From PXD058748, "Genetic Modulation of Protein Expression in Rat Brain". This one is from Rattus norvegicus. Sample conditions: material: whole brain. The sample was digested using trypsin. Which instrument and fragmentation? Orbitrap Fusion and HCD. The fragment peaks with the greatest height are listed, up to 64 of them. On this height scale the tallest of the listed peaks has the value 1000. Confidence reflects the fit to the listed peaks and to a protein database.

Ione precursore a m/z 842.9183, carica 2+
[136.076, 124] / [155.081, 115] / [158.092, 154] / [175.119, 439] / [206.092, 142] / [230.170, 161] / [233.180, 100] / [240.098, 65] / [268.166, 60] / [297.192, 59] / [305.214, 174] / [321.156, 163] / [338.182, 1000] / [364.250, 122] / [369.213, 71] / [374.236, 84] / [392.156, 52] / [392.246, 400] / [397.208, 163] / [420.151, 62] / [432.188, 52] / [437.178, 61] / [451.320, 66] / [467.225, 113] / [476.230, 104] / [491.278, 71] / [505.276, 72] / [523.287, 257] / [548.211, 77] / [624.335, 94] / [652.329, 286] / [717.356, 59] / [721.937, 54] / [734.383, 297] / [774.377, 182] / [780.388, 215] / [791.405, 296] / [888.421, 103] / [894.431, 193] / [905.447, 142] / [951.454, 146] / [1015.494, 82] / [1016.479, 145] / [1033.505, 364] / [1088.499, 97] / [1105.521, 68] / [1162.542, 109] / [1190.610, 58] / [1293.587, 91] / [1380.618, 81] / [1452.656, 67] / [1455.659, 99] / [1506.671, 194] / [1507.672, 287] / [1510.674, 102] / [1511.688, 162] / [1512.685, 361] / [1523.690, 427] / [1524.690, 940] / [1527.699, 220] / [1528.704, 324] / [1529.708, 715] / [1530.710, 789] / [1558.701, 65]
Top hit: [TMTpro]-SMEQNGPGLEYR - 99%
Formula: C65[13C]7H114N18[15N]2O24S | Calculated mass: 1683.8211 Da | Precursor error: +0.6 ppm | Cleavages seen: 10 of 11 | From protein: Neural cell adhesion molecule L1-like protein (Chl1, M0RC17) | Precursor neutral mass: 1683.822 Da | Stretches of unproven order: P7-G8
Ion assignments: y1 (175.119); y2 (338.182); y3 (467.225); y6 (734.383); y7 (791.405); y8 (905.447); y9 (1033.505); y10 (1162.542); y11 (1293.587); b1 (392.246); b2 (523.287); b3 (652.329); b4 (780.388); b5 (894.431); b6 (951.454); b8 (1105.521); y1-NH3 (158.092); y2-NH3 (321.156); y6-NH3 (717.356); y7-NH3 (774.377); y8-NH3 (888.421); y9-H2O (1015.494); y9-NH3 (1016.479); b2-H2O (505.276); b8-NH3 (1088.499); a1 (364.250); a3 (624.335); internal GP (155.081); internal PGL (268.166); internal PGLE (397.208); imm(Y) (136.076); tag ion (305.214)